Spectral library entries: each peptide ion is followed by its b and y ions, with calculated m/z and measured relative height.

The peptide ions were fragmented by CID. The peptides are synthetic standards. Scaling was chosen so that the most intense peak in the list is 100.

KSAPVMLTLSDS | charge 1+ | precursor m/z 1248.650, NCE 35
384.224=1 (b4)
421.193=1 (y4)
483.293=3 (b5)
522.241=1 (y5)
614.333=6 (b6)
635.325=1 (y6)
727.417=21 (b7)
766.365=2 (y7)
828.465=14 (b8)
865.434=1 (y8)
941.549=44 (b9)
962.486=14 (y9)
1028.581=24 (b10)
1033.523=7 (y10)
1120.555=3 (y11)
1143.608=100 (b11)

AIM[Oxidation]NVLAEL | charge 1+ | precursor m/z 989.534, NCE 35
332.164=1 (b3)
332.182=1 (y3)
445.266=1 (y4)
446.207=3 (b4)
544.334=1 (y5)
545.275=13 (b5)
658.359=16 (b6)
658.377=16 (y6)
729.396=37 (b7)
805.412=12 (y7)
858.439=100 (b8)
918.496=1 (y8)

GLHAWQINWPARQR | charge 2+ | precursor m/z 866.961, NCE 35
303.178=22 (y2)
308.172=67 (b3)
379.209=84 (b4)
459.279=7 (y3)
464.249=5 (y7²⁺)
530.316=10 (y4)
553.780=3 (b9²⁺)
565.288=60 (b5)
584.820=8 (y9²⁺)
602.307=9 (b10²⁺)
627.369=52 (y5)
677.860=17 (y10²⁺)
693.347=87 (b6)
713.379=49 (y11²⁺)
779.905=35 (b13²⁺)
781.908=100 (y12²⁺)
806.431=82 (b7)
813.448=79 (y6)
838.450=30 (y13²⁺)
920.474=62 (b8)
927.491=28 (y7)
1040.575=25 (y8)
1106.553=97 (b9)
1168.633=20 (y9)
1203.606=4 (b10)
1274.643=14 (b11)
1354.713=16 (y10)
1425.750=8 (y11)
1430.744=29 (b12)
1558.803=48 (b13)
1562.809=1 (y12)

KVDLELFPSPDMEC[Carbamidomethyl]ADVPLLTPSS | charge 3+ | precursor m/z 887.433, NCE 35
290.135=8 (y3)
293.166=1 (b5²⁺)
343.198=1 (b3)
391.182=10 (y4)
423.242=1 (b7²⁺)
456.282=1 (b4)
504.266=2 (y5)
515.284=3 (b9²⁺)
585.324=4 (b5)
617.350=12 (y6)
621.324=2 (b11²⁺)
698.408=20 (b6)
714.403=19 (y7)
751.366=5 (b13²⁺)
813.472=13 (y8)
831.381=42 (b14²⁺)
845.477=31 (b7)
866.900=10 (b15²⁺)
924.413=5 (b16²⁺)
928.499=5 (y9)
942.529=5 (b8)
973.947=11 (b17²⁺)
999.536=4 (y10)
1022.474=1 (b18²⁺)
1029.562=6 (b9)
1079.016=7 (b19²⁺)
1126.614=3 (b10)
1135.558=37 (b20²⁺)
1159.566=18 (y11)
1186.082=100 (b21²⁺)
1234.608=1 (b22²⁺)
1241.641=2 (b11)
1288.609=1 (y12)
1372.682=1 (b12)
1419.649=3 (y13)
1501.724=1 (b13)
1534.676=1 (y14)
1631.729=1 (y15)
1815.814=1 (y17)
1946.887=1 (b17)

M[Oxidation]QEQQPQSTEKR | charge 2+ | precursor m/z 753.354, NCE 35
276.101=5 (b2)
303.214=11 (y2)
405.144=8 (b3)
423.227=1 (y7²⁺)
432.257=6 (y3)
533.202=18 (b4)
533.304=18 (y4)
551.286=2 (y9²⁺)
615.807=6 (y10²⁺)
620.336=15 (y5)
661.261=21 (b5)
666.298=2 (b11²⁺)
679.837=2 (y11²⁺)
748.395=1 (y6)
758.314=1 (b6)
845.448=100 (y7)
886.372=4 (b7)
973.404=20 (b8)
973.506=20 (y8)
1074.452=1 (b9)
1101.565=17 (y9)
1203.495=8 (b10)
1230.607=8 (y10)
1331.590=3 (b11)

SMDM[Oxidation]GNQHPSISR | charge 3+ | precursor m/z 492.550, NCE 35
175.119=1 (y1)
188.121=1 (y3²⁺)
219.080=5 (b2)
262.151=1 (y2)
280.164=2 (y5²⁺)
334.107=2 (b3)
348.693=2 (y6²⁺)
375.235=1 (y3)
412.722=1 (y7²⁺)
459.166=2 (b8²⁺)
462.267=1 (y4)
469.744=2 (y8²⁺)
481.142=10 (b4)
498.254=3 (y9²⁺)
507.692=1 (b9²⁺)
538.164=1 (b5)
551.208=1 (b10²⁺)
559.320=6 (y5)
571.772=12 (y10²⁺)
629.286=100 (y11²⁺)
652.207=2 (b6)
694.806=2 (y12²⁺)
696.379=1 (y6)
780.265=1 (b7)
824.437=1 (y7)
917.324=1 (b8)
938.480=1 (y8)
995.502=1 (y9)
1014.377=1 (b9)

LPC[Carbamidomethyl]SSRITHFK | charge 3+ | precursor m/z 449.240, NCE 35
147.113=1 (y1)
147.594=1 (y2²⁺)
211.144=3 (b2)
216.124=1 (y3²⁺)
266.648=1 (y4²⁺)
294.181=3 (y2)
323.190=1 (y5²⁺)
351.174=2 (b6²⁺)
371.175=2 (b3)
401.240=1 (y6²⁺)
407.716=1 (b7²⁺)
431.240=6 (y3)
444.756=1 (y7²⁺)
458.207=1 (b4)
458.239=1 (b8²⁺)
488.272=4 (y8²⁺)
526.769=5 (b9²⁺)
532.288=1 (y4)
545.239=1 (b5)
568.287=39 (y9²⁺)
600.303=6 (b10²⁺)
616.814=100 (y10²⁺)
645.372=1 (y5)
701.340=1 (b6)
801.473=1 (y6)
814.424=1 (b7)
888.505=1 (y7)
915.472=1 (b8)
975.537=1 (y8)

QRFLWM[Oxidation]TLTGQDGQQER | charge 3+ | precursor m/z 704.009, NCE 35
273.163=1 (b4²⁺)
285.167=7 (b2)
304.162=15 (y2)
309.154=11 (y5²⁺)
366.203=11 (b5²⁺)
366.667=11 (y6²⁺)
432.220=24 (y3)
432.235=24 (b3)
439.721=29 (b6²⁺)
459.207=30 (y8²⁺)
490.245=21 (b7²⁺)
509.731=17 (y9²⁺)
545.319=38 (b4)
546.787=46 (b8²⁺)
560.279=25 (y4)
566.273=12 (y10²⁺)
597.310=100 (b9²⁺)
617.300=76 (y5)
625.821=45 (b10²⁺)
689.850=45 (b11²⁺)
690.315=22 (y12²⁺)
731.399=13 (b5)
732.327=57 (y6)
747.364=29 (b12²⁺)
775.875=22 (b13²⁺)
839.896=28 (y14²⁺)
839.904=28 (b14²⁺)
860.386=21 (y7)
878.434=16 (b6)
903.933=22 (b15²⁺)
913.431=7 (y15²⁺)
917.407=67 (y8)
968.455=50 (b16²⁺)
979.482=22 (b7)
1018.455=76 (y9)
1092.566=16 (b8)
1131.539=15 (y10)
1193.614=19 (b9)
1232.587=14 (y11)
1250.635=3 (b10)

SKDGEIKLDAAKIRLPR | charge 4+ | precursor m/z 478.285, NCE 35
166.084=1 (b3²⁺)
175.119=1 (y1)
181.124=1 (y4³⁺)
216.134=3 (b2)
218.818=1 (y5³⁺)
253.473=1 (b7³⁺)
259.116=1 (b5²⁺)
271.182=1 (y4²⁺)
272.172=1 (y2)
285.196=1 (y7³⁺)
308.875=1 (y8³⁺)
327.724=1 (y5²⁺)
329.510=1 (b9³⁺)
331.161=2 (b3)
347.217=1 (y9³⁺)
353.189=1 (b10³⁺)
376.868=1 (b11³⁺)
384.912=9 (y10³⁺)
385.256=9 (y3)
388.183=1 (b4)
391.772=1 (y6²⁺)
419.566=1 (b12³⁺)
427.290=9 (y7²⁺)
427.610=9 (y11³⁺)
436.248=2 (b8²⁺)
462.809=11 (y8²⁺)
465.305=45 (y12³⁺)
493.761=1 (b9²⁺)
508.319=1 (y13³⁺)
509.295=1 (b14³⁺)
517.225=7 (b5)
520.322=15 (y9²⁺)
527.326=25 (y14³⁺)
541.357=1 (y4)
565.669=100 (y15³⁺)
576.864=25 (y10²⁺)
608.367=5 (y16³⁺)
628.846=1 (b12²⁺)
630.309=4 (b6)
640.912=5 (y11²⁺)
654.441=1 (y5)
685.388=1 (b13²⁺)
697.454=2 (y12²⁺)
758.404=2 (b7)
761.975=1 (y13²⁺)
763.438=1 (b14²⁺)
782.536=1 (y6)
790.486=1 (y14²⁺)
853.573=1 (y7)
871.488=1 (b8)
924.610=1 (y8)
986.515=1 (b9)
1057.552=1 (b10)

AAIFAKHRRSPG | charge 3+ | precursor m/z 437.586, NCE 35
143.081=3 (b2)
173.092=2 (y2)
256.166=5 (b3)
260.124=1 (y3)
286.667=1 (y5²⁺)
301.687=1 (b6²⁺)
355.196=14 (y6²⁺)
370.216=1 (b7²⁺)
416.225=6 (y4)
419.244=19 (y7²⁺)
454.762=27 (y8²⁺)
474.271=2 (b5)
526.317=4 (b9²⁺)
528.297=68 (y9²⁺)
569.833=1 (b10²⁺)
572.326=1 (y5)
584.839=100 (y10²⁺)
620.357=15 (y11²⁺)
739.425=1 (b7)
908.517=1 (y8)